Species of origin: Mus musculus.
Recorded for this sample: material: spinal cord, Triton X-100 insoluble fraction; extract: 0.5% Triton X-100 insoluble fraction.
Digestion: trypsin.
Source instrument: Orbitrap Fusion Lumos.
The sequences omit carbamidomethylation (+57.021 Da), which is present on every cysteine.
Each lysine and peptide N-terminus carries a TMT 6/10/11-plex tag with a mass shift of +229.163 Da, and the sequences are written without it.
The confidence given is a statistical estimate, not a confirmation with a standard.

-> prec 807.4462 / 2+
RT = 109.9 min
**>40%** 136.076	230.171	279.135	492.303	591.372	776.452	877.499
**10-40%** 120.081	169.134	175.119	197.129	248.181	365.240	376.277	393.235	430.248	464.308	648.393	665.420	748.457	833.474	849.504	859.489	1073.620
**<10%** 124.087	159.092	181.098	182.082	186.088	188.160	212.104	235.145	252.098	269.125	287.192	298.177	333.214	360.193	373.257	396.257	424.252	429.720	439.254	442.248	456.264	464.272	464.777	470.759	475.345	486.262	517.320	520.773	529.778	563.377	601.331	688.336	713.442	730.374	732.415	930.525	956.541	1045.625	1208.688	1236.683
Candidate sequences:
1. YVVGQTPVYVPY: confident
PTMs: only the fixed ones
Theoretical neutral mass: 1612.8704 Da
Precursor error: +4.6 ppm
Bonds covered: 10 of 11
Source protein: Neurofascin (Nfasc, Q810U3)
Organism: Mus musculus
Cleavage: one end was not made by the enzyme
Labelled peaks: 182.082 y1, 279.135 y2, 393.235 b1, 492.303 b2, 591.372 b3, 648.393 b4, 776.452 b5, 877.499 b6, 1073.620 b8, 1236.683 b9, 360.193 y3-H2O, 859.489 b6-H2O, 956.541 b7-H2O, 365.240 a1, 464.308 a2, 563.377 a3, 748.457 a5, 849.504 a6, 1045.625 a8, 1208.688 a9, 169.134 internal-PV-CO, 186.088 internal-GQ, 197.129 internal-PV, 298.177 internal-TPV, 136.076 immonium Y, 230.171 cleaved tag